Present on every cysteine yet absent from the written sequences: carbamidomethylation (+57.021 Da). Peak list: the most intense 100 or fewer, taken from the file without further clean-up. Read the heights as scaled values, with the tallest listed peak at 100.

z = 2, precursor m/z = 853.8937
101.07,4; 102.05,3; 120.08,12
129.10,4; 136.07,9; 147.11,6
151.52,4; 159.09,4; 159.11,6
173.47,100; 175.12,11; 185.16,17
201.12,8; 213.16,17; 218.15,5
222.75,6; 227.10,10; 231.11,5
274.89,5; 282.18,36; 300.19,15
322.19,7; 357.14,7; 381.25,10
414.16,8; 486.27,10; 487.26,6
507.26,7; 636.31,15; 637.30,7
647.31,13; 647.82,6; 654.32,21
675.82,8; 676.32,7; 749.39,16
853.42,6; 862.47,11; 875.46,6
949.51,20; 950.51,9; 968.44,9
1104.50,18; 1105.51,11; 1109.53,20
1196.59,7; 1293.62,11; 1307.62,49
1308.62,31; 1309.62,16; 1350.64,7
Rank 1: [-17.0265]-QSSAGPSCSLLENAFR
Conf.: confident
Mods: cyclisation to pyroglutamate on the N-terminus | Elemental formula: C71H111N21O26S | Precursor error: -0.1 ppm | Backbone bonds with an ion: 10 of 15 | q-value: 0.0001 | Measured neutral mass: 1705.773 Da | Order not shown by the fragments: Q1-A4, P6-S7, N13-A14
Fragment annotation:
101.07 imm. Q
102.05 imm. E
120.08 imm. F
175.12 y1
322.19 y2
357.14 b4
414.16 b5
507.26 y4
636.31 y5
647.31 y11 2+
647.82 y11 2+ 13C
675.82 y12 2+
749.39 y6
862.47 y7
949.51 y8
950.51 y8 13C
1109.53 y9
1293.62 y11
1350.64 y12

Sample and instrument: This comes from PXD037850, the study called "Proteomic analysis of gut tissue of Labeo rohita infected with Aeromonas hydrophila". Species: Labeo rohita. The sample: material: intestine tissue; treatment: vehicle (PBS injection); time: 48 hours post infection. Protease: trypsin. Spectra were acquired by HCD fragmentation; the instrument was Orbitrap Fusion.